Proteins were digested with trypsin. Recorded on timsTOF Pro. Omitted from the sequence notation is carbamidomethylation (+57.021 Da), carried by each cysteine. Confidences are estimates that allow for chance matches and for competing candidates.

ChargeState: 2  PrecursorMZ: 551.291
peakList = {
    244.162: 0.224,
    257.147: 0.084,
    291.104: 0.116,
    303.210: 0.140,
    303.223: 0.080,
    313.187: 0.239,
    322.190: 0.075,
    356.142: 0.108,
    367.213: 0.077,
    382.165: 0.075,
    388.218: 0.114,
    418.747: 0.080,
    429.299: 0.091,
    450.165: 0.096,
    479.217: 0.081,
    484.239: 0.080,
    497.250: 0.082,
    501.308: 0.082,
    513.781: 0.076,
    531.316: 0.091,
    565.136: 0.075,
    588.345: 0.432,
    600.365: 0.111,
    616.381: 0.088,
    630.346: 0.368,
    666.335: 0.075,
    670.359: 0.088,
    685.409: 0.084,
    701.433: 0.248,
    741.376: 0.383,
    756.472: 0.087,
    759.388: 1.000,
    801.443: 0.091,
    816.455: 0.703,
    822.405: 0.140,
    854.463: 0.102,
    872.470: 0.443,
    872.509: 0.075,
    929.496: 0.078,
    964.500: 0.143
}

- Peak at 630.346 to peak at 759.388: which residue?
  A difference of 129.042 is observed; it matches glutamate (E), residue mass 129.043.

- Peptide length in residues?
  Residue count: 11.

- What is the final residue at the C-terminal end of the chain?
  The residue is lysine (K).

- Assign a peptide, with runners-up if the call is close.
  GATLEELGSPK - very strong, 99%

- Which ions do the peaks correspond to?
  y7 at 759.388 | y8 at 872.470 | y7-H2O at 741.376 | y6 at 630.346 | y3-H2O at 313.187 | y2 at 244.162 | y4 at 388.218 | y8-H2O at 854.463 | y5 at 501.308 | y10-H2O(2+) at 513.781

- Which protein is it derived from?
  LOW QUALITY PROTEIN: collagen alpha-1(XII) chain (LOC106607687, A0A1S3S7Q4, Salmo salar), residues 900 to 910 (other genes whose proteins hold it: 1).